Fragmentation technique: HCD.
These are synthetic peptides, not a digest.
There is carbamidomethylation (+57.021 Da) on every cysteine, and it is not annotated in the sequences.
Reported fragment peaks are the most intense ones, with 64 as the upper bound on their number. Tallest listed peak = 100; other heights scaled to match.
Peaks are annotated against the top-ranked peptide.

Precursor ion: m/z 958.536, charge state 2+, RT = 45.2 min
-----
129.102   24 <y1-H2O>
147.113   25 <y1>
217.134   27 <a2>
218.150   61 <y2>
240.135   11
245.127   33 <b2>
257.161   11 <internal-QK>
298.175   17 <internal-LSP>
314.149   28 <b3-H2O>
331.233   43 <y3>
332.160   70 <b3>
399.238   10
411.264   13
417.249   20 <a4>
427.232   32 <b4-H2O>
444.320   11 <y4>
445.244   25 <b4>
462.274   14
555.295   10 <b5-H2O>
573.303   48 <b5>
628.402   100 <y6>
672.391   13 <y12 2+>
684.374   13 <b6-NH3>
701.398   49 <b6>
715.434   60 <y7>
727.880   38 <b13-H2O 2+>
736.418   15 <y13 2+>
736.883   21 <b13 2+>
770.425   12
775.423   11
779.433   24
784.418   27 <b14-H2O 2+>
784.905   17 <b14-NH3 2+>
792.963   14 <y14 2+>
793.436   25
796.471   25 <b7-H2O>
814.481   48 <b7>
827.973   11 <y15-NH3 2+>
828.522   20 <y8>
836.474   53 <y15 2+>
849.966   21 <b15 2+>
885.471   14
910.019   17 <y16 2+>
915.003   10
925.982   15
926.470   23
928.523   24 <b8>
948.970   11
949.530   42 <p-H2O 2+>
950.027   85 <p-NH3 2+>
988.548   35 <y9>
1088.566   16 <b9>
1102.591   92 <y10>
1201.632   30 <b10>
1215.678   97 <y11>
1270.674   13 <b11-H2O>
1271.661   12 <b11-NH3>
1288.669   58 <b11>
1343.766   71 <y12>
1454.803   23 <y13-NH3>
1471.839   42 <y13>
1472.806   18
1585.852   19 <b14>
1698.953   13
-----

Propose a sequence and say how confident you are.
PFSIQKLNCLSPSLIAK (0.99)

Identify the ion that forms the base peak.
You are looking at y6 at m/z 628.402, which corresponds to the last 6 residues (PSLIAK), charge 1+.

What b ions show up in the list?
b2, b3, b4, b5, b6, b7, b8, b9, b10, b11, b13, b14 and b15.

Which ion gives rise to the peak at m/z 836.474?
The annotation at m/z 836.474 is y15 2+, which stands for the last 15 residues (SIQKLNCLSPSLIAK), charge 2+.